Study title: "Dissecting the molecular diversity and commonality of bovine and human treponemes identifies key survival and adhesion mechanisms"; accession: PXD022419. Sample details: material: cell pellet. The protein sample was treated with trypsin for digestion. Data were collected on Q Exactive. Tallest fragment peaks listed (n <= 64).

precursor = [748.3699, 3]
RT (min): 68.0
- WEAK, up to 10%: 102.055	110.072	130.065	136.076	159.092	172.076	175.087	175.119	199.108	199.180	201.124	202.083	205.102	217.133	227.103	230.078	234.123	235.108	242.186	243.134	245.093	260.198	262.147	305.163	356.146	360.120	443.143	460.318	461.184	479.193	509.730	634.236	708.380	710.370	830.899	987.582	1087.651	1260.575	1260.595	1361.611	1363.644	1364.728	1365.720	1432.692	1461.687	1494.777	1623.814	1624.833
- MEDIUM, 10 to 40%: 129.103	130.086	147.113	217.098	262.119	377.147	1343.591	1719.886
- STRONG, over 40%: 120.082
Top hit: FNDFPEEYDVERLETVLK
Confidence in the match: 90%
Next best: nothing close
Elemental formula: C102H151N23O34
Calculated monoisotopic mass: 2242.0794 Da
Mass error: +3.8 ppm
Matched intensity: 75%
Backbone bonds with an ion: 7 of 17
Measured neutral mass: 2242.088 Da
Order not shown by the fragments: F1-N2, P5-V10, E11-E14, T15-V16
Annotated peaks:
102.055	Imm-E
120.082	Imm-F
129.103	y1-H2O
130.086	y1-NH3
136.076	Imm-Y
147.113	y1
199.108	int. PE-CO
201.124	int. TV
202.083	int. ND-CO
227.103	int. PE
230.078	int. ND
234.123	a2
242.186	y2-H2O
243.134	int. LE
245.093	b2-NH3
260.198	y2
262.119	b2
356.146	int. PEE
360.120	b3-NH3
377.147	b3
460.318	y4
634.236	int. PEEYD
987.582	y8
1719.886	y14